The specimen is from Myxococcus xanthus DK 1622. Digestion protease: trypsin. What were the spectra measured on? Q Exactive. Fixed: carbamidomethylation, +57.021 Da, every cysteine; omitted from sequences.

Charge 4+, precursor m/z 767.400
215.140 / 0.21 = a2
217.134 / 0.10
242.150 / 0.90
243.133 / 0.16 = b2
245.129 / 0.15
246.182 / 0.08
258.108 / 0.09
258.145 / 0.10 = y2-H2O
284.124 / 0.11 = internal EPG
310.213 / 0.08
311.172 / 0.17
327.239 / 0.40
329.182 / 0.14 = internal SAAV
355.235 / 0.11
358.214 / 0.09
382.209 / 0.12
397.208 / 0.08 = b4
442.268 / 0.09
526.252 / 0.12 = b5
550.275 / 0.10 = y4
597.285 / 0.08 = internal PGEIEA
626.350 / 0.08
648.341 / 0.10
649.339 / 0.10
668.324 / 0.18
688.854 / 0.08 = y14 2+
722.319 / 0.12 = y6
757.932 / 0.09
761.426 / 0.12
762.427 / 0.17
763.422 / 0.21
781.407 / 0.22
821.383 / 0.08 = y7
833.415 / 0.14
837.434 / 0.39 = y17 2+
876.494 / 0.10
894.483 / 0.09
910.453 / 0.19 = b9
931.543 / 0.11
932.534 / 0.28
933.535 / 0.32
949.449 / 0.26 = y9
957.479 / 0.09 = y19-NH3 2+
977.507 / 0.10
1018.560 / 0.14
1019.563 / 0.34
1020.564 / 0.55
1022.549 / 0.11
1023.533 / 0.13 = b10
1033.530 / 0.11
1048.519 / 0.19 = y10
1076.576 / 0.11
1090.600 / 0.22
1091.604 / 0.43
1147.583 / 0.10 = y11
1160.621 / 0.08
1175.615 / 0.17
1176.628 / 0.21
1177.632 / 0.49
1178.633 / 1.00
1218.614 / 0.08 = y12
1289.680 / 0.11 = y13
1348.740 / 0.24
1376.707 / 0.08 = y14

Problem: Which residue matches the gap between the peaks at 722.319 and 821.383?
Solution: The distance between the peaks is 99.064, which fits the residue mass of valine (V), 99.068.

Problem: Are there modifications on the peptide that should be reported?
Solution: Modifications to report: none.

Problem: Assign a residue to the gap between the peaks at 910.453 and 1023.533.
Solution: The residue matching the gap of 113.080 is leucine or isoleucine (L/I), residue mass 113.084.

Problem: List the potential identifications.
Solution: IEPGEIEAALLQEPSISAAVVGAVGDHHEK - 99%
Probable second peptide in the scan: LAGLSASGILCELVK/2 at m/z 765.93, with b3 242.150, y2 246.182, b4 355.235, b5 442.268, y5 648.341, y6 761.426, y9 1018.560, y11 1176.628